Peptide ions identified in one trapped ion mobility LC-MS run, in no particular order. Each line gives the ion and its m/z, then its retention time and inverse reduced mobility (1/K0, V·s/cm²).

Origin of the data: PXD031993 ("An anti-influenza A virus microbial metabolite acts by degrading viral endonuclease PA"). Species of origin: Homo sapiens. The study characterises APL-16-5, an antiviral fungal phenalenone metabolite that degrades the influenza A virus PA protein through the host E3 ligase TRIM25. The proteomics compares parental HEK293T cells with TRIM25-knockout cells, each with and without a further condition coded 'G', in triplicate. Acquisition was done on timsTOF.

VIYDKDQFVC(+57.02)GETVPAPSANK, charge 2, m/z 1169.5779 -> 1/K0 1.264, RT 38.1 min
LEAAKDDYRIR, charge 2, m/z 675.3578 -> 1/K0 1.012, RT 31.4 min
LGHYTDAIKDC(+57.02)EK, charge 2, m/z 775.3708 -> 1/K0 1.084, RT 14.0 min
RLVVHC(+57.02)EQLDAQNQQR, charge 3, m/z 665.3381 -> 1/K0 0.879, RT 14.0 min
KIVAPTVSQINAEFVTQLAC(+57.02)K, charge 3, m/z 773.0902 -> 1/K0 0.947, RT 68.5 min
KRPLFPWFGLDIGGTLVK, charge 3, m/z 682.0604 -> 1/K0 0.898, RT 79.7 min
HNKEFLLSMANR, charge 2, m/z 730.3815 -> 1/K0 1.017, RT 30.0 min
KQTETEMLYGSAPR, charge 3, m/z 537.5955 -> 1/K0 0.856, RT 22.8 min
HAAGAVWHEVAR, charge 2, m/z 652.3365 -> 1/K0 0.992, RT 14.4 min
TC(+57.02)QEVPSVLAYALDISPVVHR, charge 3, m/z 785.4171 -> 1/K0 1.004, RT 82.3 min
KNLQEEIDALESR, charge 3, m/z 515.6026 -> 1/K0 0.779, RT 45.0 min
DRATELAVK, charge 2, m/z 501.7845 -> 1/K0 0.862, RT 11.6 min
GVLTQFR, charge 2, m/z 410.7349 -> 1/K0 0.784, RT 30.8 min
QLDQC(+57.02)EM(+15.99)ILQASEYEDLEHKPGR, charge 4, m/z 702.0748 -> 1/K0 0.934, RT 44.6 min
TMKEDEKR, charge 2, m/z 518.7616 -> 1/K0 0.837, RT 0.1 min
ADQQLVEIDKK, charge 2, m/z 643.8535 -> 1/K0 0.978, RT 17.9 min
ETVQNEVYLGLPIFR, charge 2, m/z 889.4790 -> 1/K0 1.114, RT 81.1 min
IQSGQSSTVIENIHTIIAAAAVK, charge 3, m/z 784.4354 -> 1/K0 0.989, RT 76.8 min
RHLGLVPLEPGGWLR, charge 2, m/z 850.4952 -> 1/K0 1.106, RT 58.4 min
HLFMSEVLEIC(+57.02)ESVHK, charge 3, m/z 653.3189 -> 1/K0 0.905, RT 60.8 min
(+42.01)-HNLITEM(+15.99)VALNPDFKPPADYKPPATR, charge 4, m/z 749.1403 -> 1/K0 1.007, RT 43.1 min
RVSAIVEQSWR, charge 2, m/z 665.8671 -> 1/K0 0.966, RT 27.5 min
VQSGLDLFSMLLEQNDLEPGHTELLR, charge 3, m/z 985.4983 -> 1/K0 1.019, RT 88.4 min
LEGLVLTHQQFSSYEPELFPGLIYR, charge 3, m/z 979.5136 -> 1/K0 1.059, RT 82.1 min
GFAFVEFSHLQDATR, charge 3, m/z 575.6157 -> 1/K0 0.842, RT 62.3 min
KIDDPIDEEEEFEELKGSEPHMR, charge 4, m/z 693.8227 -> 1/K0 0.944, RT 47.6 min
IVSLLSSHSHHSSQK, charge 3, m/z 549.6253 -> 1/K0 0.835, RT 9.4 min
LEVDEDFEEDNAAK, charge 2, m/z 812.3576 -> 1/K0 1.045, RT 34.7 min
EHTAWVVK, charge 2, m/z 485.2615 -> 1/K0 0.837, RT 16.5 min
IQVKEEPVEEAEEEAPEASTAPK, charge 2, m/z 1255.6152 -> 1/K0 1.288, RT 32.8 min
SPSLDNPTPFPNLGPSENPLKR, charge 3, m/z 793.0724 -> 1/K0 0.945, RT 58.7 min
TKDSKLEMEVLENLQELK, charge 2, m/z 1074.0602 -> 1/K0 1.249, RT 65.1 min
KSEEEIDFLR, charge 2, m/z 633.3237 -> 1/K0 0.952, RT 36.1 min
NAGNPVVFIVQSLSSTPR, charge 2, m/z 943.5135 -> 1/K0 1.182, RT 86.5 min
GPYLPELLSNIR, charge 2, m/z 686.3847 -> 1/K0 0.987, RT 73.9 min
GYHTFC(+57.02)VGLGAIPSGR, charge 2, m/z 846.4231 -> 1/K0 1.087, RT 49.2 min
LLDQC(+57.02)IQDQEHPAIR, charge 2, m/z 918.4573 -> 1/K0 1.139, RT 31.3 min
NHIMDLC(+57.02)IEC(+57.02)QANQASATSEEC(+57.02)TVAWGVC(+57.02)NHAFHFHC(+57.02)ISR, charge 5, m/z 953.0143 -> 1/K0 1.066, RT 59.5 min
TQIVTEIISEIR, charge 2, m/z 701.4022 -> 1/K0 0.999, RT 76.0 min
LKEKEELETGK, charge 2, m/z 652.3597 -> 1/K0 0.966, RT 7.1 min
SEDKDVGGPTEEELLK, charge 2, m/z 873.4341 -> 1/K0 1.093, RT 29.2 min
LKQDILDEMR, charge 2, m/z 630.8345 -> 1/K0 0.982, RT 35.2 min
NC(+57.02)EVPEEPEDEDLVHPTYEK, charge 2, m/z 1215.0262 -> 1/K0 1.252, RT 36.6 min
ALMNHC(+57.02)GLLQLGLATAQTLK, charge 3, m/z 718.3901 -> 1/K0 1.018, RT 73.2 min
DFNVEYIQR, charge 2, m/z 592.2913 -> 1/K0 0.912, RT 43.1 min
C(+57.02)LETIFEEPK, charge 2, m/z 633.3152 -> 1/K0 0.940, RT 42.0 min
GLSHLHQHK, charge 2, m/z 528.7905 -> 1/K0 0.868, RT 2.5 min
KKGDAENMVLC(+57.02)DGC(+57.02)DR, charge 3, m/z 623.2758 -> 1/K0 0.846, RT 15.7 min